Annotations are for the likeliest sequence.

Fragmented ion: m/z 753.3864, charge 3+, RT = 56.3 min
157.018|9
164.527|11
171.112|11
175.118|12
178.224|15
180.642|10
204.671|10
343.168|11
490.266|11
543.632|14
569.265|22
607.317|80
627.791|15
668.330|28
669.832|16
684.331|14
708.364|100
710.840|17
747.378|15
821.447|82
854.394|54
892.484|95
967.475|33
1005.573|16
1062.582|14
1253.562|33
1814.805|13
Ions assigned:
171.112: int LG
175.118: y_1
343.168: b_3
569.265: b_5
607.317: y_5
668.330: b_6
708.364: y_6
710.840: b_15-17^2
747.378: precursor-18^3
821.447: y_7
854.394: b_8
892.484: y_8
967.475: b_9
1005.573: y_9
1062.582: y_10
1253.562: b_13
Candidate: DRAPEVGELGGDGLALTGFVER, probability 99%
PTMs: none; Explained intensity: 82%; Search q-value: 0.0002; Protein: Molecular chaperone (MSMEG_0692, A0QQB2); Neutral mass: 2257.137 Da; Residues the ladder does not order: D1-A3, P4-E5, G7-E8, G10-D12, G18-E21

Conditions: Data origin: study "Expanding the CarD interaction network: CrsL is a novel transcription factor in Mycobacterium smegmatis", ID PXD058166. Sample source (organism): Mycolicibacterium smegmatis. The sample: material: cells; genotype: wild type (untagged); time: stationary phase (24 h); medium: Middlebrook 7H9 with 0.2% glycerol and 0.05% Tween 80; extract: anti-FLAG immunoprecipitation eluate. Peptides were generated by digestion with trypsin. Spectra from Orbitrap Fusion Lumos, fragmentation method HCD.